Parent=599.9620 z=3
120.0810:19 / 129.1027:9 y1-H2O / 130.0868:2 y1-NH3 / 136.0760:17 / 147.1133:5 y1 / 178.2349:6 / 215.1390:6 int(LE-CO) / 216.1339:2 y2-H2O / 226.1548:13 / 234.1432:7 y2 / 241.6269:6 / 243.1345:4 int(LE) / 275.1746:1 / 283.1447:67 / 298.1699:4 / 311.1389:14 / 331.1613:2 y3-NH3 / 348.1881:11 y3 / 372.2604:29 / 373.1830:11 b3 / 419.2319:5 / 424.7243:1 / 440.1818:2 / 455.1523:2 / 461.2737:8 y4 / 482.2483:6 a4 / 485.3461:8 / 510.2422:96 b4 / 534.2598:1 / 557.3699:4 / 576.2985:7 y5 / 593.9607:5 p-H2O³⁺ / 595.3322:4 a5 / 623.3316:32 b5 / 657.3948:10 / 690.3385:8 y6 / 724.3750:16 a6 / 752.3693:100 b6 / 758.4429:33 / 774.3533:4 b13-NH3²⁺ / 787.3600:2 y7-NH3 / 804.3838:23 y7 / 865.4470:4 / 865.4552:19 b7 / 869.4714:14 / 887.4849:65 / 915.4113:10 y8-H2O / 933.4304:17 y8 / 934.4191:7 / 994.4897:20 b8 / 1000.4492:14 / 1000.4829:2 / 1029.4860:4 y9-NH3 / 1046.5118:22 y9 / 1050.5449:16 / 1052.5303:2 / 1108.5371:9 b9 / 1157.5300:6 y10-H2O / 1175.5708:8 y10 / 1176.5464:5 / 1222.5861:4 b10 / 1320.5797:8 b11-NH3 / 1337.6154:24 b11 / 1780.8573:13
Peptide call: RSEHLELENNDLNSK (prob. 0.99)
PTMs: none | Share of listed intensity explained: 57% | Backbone bonds with an ion: 12 of 14 | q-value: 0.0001 | Protein match: Centrosomin isoform X1 (LOC113501081, A0A7E5WBV2) | Position in protein: 451-465 | Organism: Trichoplusia ni | Residues whose order the peaks leave open: R1-E3

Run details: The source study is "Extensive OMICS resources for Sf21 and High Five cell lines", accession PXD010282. The study covers Spodoptera frugiperda and Trichoplusia ni. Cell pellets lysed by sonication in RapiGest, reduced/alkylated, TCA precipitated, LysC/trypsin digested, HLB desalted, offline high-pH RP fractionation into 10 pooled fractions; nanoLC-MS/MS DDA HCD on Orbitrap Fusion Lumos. The protein sample was treated with trypsin for digestion. The peak lists were processed by MaxQuant, which moves fragments of known charge to their 1+ m/z.